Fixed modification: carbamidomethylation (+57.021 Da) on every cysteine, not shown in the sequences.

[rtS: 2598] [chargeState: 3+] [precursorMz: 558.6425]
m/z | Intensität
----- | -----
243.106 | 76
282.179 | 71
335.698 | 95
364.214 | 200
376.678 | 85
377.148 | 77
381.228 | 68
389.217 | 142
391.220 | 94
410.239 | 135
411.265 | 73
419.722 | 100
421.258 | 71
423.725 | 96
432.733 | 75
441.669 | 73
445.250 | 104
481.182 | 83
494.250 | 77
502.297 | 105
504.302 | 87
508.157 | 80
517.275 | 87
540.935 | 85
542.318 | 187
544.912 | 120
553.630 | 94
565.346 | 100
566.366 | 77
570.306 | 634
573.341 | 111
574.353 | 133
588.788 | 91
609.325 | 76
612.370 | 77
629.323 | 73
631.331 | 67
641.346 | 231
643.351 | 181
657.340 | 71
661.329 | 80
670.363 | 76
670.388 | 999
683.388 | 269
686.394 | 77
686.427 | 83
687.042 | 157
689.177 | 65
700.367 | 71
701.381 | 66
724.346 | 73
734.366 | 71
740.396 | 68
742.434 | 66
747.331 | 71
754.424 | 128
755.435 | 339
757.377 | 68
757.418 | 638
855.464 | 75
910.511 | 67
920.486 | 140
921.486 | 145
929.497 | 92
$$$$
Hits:
1) MGKGPVIAYSPAIQNK [0.99]
PTMs: none | Molecular formula: C75H124N20O21S | Calculated monoisotopic mass: 1672.8971 Da | Error: +5.1 ppm | Explained intensity: 48% | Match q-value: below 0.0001
Fragment ions: {"243.106": "internal QN", "282.179": "internal PAI", "335.698": "y6++", "389.217": "y3+", "410.239": "internal PAIQ", "494.250": "b10-NH3++", "502.297": "y4+", "570.306": "b6+", "573.341": "y5+", "643.351": "b13++", "670.363": "y13-H2O++", "670.388": "y6+", "683.388": "b7+", "740.396": "y7-NH3+", "754.424": "b8+", "757.418": "y7+", "920.486": "y8+", "921.486": "y8+ isotope"}

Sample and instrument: Taxon: Flavobacterium johnsoniae. The sample: medium: CYE medium. Proteins were digested with trypsin. Instrument: timsTOF Pro.